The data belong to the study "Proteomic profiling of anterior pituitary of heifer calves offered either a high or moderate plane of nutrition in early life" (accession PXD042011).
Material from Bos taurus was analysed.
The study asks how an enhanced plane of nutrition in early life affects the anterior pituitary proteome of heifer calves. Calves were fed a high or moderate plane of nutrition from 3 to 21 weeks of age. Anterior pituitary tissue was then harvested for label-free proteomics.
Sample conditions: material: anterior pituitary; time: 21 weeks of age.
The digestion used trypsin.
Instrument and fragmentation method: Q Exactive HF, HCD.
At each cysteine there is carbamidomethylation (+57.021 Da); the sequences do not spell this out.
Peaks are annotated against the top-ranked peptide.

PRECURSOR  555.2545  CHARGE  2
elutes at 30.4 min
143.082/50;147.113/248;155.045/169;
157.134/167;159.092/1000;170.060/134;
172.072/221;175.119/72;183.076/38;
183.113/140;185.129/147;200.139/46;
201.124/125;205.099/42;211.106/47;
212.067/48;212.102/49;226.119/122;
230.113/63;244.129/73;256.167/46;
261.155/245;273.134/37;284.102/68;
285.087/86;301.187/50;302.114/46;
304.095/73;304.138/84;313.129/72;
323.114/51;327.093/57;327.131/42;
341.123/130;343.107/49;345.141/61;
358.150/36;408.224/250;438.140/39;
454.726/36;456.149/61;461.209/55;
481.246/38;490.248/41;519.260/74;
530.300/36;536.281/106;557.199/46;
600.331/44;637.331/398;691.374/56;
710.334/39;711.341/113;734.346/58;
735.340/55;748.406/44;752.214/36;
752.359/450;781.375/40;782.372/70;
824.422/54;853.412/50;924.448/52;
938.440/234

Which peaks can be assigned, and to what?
{"147.11": "y1+", "261.16": "y2+", "408.22": "y3+", "536.28": "y4+", "637.33": "y5+", "752.36": "y6+", "938.44": "y7+", "172.07": "b2+", "358.15": "b3+", "244.13": "y2-NH3+", "519.26": "y4-NH3+", "734.35": "y6-H2O+", "735.34": "y6-NH3+", "461.21": "y7-NH3++", "155.05": "b2-NH3+", "341.12": "b3-NH3+", "456.15": "b4-NH3+", "557.20": "b5-NH3+", "212.10": "internal-TQ-H2O", "230.11": "internal-TQ", "302.11": "internal-WD", "327.13": "internal-DTQ-H2O", "345.14": "internal-DTQ", "159.09": "W immonium"}

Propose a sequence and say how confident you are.
GNWDTQFNK
Posterior probability: 0.99
Another precursor seems to contribute: ALAAAGYDVEK [z=2] - b2+ 185.13, b3+ 256.17, y4+ 490.25, y6+ 710.33, y7+ 781.38